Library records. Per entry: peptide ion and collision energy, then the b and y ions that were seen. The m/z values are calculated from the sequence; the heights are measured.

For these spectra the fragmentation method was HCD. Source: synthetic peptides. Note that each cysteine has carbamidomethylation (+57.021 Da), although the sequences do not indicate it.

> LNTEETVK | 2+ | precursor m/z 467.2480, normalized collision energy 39
147.113 100 y1
228.134 25 b2
246.181 42 y2
347.229 48 y3
476.271 43 y4
605.314 27 y5
820.405 27 y7

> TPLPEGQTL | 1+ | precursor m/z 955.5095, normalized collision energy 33
132.102 2 y1
199.108 22 b2
233.150 9 y2
312.192 18 b3
361.208 2 y3
409.245 8 b4
418.230 2 y4
538.287 9 b5
547.272 2 y5
595.309 4 b6
644.325 100 y6
723.367 7 b7
757.409 10 y7
824.415 2 b8
854.462 5 y8

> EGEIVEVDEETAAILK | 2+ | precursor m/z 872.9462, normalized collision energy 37
147.113 13 y1
187.071 33 b2
260.197 22 y2
316.114 100 b3
373.281 16 y3
429.198 13 b4
444.318 21 y4
515.355 12 y5
528.266 4 b5
616.403 12 y6
657.309 2 b6
745.445 7 y7
874.488 8 y8
989.515 15 y9
1088.583 12 y10
1217.626 15 y11
1316.694 11 y12
1429.778 1 y13

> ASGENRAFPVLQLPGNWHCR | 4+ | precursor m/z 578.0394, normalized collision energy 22
159.076 16 b2
335.150 4 y2
343.664 6 b7²⁺
417.199 37 b8²⁺
427.549 16 y10³⁺
463.706 65 y7²⁺
465.725 37 b9²⁺
492.922 100 y12³⁺
515.259 31 b10²⁺
520.248 35 y8²⁺
541.945 4 y13³⁺
571.801 24 b11²⁺
584.277 49 y9²⁺
615.284 4 b6
635.831 14 b12²⁺
640.819 76 y10²⁺
655.672 6 y16³⁺
686.322 14 b7
690.354 22 y11²⁺
692.373 8 b13²⁺
698.687 4 y17³⁺
712.346 6 b19³⁺
717.694 78 y18³⁺
738.880 100 y12²⁺
746.704 27 y19³⁺
833.390 55 b8
926.405 33 y7
1029.511 16 b10
1039.489 4 y8
1142.595 4 b11

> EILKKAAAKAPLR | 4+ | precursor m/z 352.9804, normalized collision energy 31
175.119 31 y1
193.132 53 y3²⁺
228.650 4 y4²⁺
243.134 2 b2
288.203 37 y2
292.698 5 y5²⁺
328.216 4 y6²⁺
351.901 2 y10³⁺
363.735 7 y7²⁺
385.256 100 y3
389.596 6 y11³⁺
399.253 8 y8²⁺
456.293 34 y4
463.301 11 y9²⁺
584.388 9 y5
655.425 4 y6
726.462 3 y7
797.499 4 y8

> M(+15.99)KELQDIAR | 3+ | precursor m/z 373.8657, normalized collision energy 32
175.119 43 y1
180.124 3 y3²⁺
246.156 100 y2
276.138 16 b2
359.240 60 y3
405.180 29 b3
474.267 81 y4
518.264 8 b4
602.326 6 y5
715.410 2 y6
761.350 2 b6
844.452 1 y7

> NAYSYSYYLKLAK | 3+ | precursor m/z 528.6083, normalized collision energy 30
147.113 28 y1
186.087 56 b2
218.150 23 y2
286.710 2 y5²⁺
331.234 19 y3
349.151 23 b3
368.242 10 y6²⁺
436.183 1 b4
449.773 15 y7²⁺
459.329 25 y4
493.289 38 y8²⁺
572.413 37 y5
574.821 53 y9²⁺
618.337 100 y10²⁺
699.869 71 y11²⁺
735.476 47 y6
898.540 38 y7
985.572 72 y8
1148.635 22 y9
1235.667 17 y10